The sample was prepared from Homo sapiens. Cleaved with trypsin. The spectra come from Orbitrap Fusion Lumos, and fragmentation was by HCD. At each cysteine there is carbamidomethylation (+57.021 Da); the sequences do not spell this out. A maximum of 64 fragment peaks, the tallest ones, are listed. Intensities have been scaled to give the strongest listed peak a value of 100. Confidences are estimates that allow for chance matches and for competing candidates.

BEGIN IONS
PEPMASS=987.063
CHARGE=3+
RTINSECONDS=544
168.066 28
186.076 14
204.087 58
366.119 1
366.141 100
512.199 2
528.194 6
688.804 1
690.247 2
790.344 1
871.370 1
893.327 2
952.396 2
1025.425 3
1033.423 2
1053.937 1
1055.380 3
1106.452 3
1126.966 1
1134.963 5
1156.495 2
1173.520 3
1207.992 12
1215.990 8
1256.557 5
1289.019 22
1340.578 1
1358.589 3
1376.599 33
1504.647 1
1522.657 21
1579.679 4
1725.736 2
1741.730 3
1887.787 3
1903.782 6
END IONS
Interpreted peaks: no ion series assigned
Best candidate: unidentified